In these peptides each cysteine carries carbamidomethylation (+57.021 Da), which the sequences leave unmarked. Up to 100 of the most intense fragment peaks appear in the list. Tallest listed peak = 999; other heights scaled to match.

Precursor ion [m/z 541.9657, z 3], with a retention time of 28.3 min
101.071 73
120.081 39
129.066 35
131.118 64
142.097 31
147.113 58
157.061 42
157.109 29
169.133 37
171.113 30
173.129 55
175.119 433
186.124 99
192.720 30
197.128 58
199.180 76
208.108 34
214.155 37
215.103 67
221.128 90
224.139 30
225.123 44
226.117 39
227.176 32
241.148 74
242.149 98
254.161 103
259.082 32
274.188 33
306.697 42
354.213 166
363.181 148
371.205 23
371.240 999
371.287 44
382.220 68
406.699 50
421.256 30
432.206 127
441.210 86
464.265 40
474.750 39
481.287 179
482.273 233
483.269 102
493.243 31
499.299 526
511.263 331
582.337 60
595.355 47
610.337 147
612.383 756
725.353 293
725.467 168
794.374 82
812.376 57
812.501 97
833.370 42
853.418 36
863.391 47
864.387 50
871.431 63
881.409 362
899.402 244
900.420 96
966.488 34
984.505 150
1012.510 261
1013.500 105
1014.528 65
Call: RPGAEVDSSLLQPVR (almost certain, 99%)
PTMs: none
Elemental formula: C69H118N22O23
Precursor mass error: +0.8 ppm
Share of listed intensity explained: 78%
Measured neutral mass: 1622.875 Da
Peaks accounted for:
mz,ion
101.071,Q immonium
129.066,internal-GA
157.109,y1-H2O
169.133,internal-PV-CO
175.119,y1
186.124,y3 2+
197.128,internal-PV
199.180,internal-LL-CO
214.155,internal-LQ-CO
215.103,internal-VD
226.117,internal-QP
227.176,internal-LL
242.149,internal-LQ
254.161,b2
274.188,y2
306.697,y5 2+
354.213,y3-NH3
363.181,b7 2+
371.240,y3
382.220,b4
406.699,b8 2+
441.210,b9-H2O 2+
481.287,y4-H2O
482.273,y4-NH3
483.269,a5
499.299,y4
511.263,b5
582.337,a6
595.355,y5-NH3
610.337,b6
612.383,y5
725.353,b7
725.467,y6
794.374,b8-H2O
812.501,y7
881.409,b9-H2O
984.505,a10
1012.510,b10

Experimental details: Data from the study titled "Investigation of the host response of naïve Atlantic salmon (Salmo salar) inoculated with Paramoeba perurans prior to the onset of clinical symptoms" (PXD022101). Taxonomy: Salmo salar. Conditions of this sample: material: blood serum. Protein digestion was performed with trypsin. Acquisition details: instrument Q Exactive, fragmentation HCD.